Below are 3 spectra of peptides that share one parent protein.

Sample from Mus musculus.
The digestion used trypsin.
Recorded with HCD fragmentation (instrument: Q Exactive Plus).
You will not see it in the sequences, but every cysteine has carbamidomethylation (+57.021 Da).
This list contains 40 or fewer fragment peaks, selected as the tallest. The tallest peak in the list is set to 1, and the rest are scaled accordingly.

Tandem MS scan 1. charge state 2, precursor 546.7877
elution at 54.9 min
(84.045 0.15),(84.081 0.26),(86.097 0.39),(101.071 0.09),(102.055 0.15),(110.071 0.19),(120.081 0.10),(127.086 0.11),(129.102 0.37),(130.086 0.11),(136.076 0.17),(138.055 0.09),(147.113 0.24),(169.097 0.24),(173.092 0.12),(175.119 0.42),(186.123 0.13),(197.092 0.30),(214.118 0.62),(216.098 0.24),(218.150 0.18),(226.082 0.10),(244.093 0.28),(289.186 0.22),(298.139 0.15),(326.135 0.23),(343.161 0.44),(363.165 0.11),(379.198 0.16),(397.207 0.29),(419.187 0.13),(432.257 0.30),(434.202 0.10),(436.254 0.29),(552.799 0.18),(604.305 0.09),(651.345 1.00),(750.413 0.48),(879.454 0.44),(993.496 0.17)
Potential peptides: {"VNEVSQFAAK": 0.99}
Peak labels: 651.345 -> y6, 214.118 -> b2, 750.413 -> y7, 879.454 -> y8, 343.161 -> b3, 129.102 -> y1-H2O, 197.092 -> b2-NH3, 436.254 -> y4, 244.093 -> int. NE, 84.081 -> imm. K-NH3, 147.113 -> y1, 216.098 -> int. SQ, 326.135 -> b3-NH3, 289.186 -> y3, 218.150 -> y2, 993.496 -> y9, 84.045 -> imm. E-H2O, 102.055 -> imm. E, 186.123 -> a2, 363.165 -> int. SQF, 130.086 -> y1-NH3, 226.082 -> int. NE-H2O, 120.081 -> imm. F, 434.202 -> int. SQFA, 101.071 -> imm. Q

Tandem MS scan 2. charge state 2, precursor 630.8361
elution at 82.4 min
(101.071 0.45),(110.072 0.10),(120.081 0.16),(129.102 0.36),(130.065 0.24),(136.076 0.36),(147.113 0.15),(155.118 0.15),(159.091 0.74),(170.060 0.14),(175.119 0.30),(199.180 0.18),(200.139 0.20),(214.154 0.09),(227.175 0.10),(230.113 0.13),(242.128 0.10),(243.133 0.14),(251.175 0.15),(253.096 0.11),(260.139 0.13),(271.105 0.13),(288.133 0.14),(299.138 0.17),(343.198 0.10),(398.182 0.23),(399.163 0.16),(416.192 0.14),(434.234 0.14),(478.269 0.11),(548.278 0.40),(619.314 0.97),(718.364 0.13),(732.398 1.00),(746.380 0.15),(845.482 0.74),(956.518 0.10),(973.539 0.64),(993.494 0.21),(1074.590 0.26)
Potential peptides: {"WTQLLANSATR": 0.99}
Peak labels: 732.398 -> y7, 619.314 -> y6, 845.482 -> y8, 159.091 -> imm. W, 973.539 -> y9, 101.071 -> imm. Q, 548.278 -> y5, 175.119 -> y1, 1074.590 -> y10, 398.182 -> b3-H2O, 199.180 -> int. LL-CO, 399.163 -> b3-NH3, 416.192 -> b3, 434.234 -> y4, 288.133 -> b2, 230.113 -> int. TQ, 260.139 -> a2, 478.269 -> y9-H2O(2+), 227.175 -> int. LL, 343.198 -> int. TQL, 956.518 -> y9-NH3

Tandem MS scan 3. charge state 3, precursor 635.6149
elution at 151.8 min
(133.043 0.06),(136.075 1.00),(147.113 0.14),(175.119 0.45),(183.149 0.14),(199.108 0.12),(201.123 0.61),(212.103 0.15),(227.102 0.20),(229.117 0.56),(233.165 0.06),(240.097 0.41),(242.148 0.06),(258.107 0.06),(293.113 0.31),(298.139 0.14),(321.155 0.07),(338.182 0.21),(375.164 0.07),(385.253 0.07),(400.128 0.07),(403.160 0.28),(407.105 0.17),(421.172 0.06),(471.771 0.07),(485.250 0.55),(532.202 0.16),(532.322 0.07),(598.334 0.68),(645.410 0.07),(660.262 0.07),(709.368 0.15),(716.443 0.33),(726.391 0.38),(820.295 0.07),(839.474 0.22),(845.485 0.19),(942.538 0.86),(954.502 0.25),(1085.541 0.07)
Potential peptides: {"(pyro)-QQYEQCMDLQLFYR": 0.99}
Peak labels: 136.075 -> imm. Y, 598.334 -> y4, 201.123 -> int. DL-CO, 229.117 -> int. DL, 485.250 -> y3, 175.119 -> y1, 240.097 -> b2, 726.391 -> y5, 293.113 -> int. YE, 403.160 -> b3, 954.502 -> y7, 839.474 -> y6, 338.182 -> y2, 407.105 -> int. CMD, 532.202 -> b4, 212.103 -> a2, 709.368 -> y5-NH3, 820.295 -> b6, 1085.541 -> y8, 321.155 -> y2-NH3, 660.262 -> b5, 375.164 -> a3, 421.172 -> int. QYE, 242.148 -> int. LQ, 133.043 -> imm. C(cam), 258.107 -> int. EQ

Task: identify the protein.
Spectrin alpha chain, non-erythrocytic 1 (Sptan1, P16546).